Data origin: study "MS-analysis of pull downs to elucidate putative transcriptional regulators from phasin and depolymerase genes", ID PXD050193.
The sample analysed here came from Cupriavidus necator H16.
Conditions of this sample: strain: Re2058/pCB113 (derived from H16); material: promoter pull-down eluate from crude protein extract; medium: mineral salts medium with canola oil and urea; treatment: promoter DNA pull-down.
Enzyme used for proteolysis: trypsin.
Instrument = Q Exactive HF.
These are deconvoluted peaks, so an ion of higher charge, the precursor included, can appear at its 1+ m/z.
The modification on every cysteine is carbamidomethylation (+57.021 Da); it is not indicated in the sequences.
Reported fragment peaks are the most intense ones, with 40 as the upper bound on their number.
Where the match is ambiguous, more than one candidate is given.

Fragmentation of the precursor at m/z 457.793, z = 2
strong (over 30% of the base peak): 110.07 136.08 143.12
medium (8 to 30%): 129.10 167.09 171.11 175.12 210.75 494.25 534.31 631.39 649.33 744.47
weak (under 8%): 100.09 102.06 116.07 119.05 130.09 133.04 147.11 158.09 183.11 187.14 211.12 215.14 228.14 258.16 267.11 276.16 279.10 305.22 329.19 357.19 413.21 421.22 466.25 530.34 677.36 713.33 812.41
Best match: AVLTNIKR
Posterior probability: 0.95
Not ruled out: nothing close
Modified residues: none
Formula: C40H75N13O11
Monoisotopic mass: 913.5709 Da
Bond coverage: 4 of 7
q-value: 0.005
From protein: ABC-type transporter, periplasmic component: HAAT family (H16_A3630, Q0K5N4)
Position in protein: 215-222
Taxon: Cupriavidus necator
Neutral mass: 913.571 Da
Residues whose order the peaks leave open: A1-V2, N5-K7
Matched peaks: 143.12 = a2+, 175.12 = y1+, 744.47 = y6+, 171.11 = b2+, 631.39 = y5+, 530.34 = y4+, 158.09 = y1-NH3+